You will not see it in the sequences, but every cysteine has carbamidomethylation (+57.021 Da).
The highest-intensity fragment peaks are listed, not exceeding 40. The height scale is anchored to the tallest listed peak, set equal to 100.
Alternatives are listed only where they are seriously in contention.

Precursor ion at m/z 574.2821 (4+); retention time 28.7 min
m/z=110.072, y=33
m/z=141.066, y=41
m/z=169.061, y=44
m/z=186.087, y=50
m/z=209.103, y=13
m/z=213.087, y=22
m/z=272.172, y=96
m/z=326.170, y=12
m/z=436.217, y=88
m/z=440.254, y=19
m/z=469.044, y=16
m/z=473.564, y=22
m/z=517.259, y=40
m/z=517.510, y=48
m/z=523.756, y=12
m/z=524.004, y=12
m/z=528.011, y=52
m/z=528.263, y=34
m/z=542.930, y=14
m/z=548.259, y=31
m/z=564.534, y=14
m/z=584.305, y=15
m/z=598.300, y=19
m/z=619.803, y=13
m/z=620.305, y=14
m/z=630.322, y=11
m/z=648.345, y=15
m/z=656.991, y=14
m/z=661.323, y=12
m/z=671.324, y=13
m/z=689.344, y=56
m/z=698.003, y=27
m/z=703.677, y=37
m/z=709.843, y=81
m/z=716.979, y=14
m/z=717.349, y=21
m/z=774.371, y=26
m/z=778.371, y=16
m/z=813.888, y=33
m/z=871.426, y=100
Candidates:
- AN(deam)PDLRAHPGNAAHPGSGATEPR 45%
- ANPDLR(cit)AHPGNAAHPGSGATEPR 20%
- ANPDLRAHPGNAAHPGSGATEPR as its M+1 isotope 20%
Source protein: Coiled-coil domain-containing protein 107 (CCDC107, Q8WV48); Protein positions: 27-49; Observed mass: 2293.099 Da
Fragment assignments (top candidate): {"110.072": "immonium H", "169.061": "b2-18", "186.087": "internal NA", "209.103": "internal AH", "213.087": "internal N(deam)P", "272.172": "y2", "326.170": "internal PDL", "436.217": "y9^2", "473.564": "y15^3", "542.930": "y17^3", "548.259": "internal PGNAAH", "630.322": "y6", "661.323": "y14^2", "709.843": "y15^2", "717.349": "y7", "774.371": "y8", "778.371": "y16^2", "813.888": "y17^2", "871.426": "y9"}

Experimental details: Organism(s): Homo sapiens. Proteolysis: trypsin. Fragmentation mode: HCD.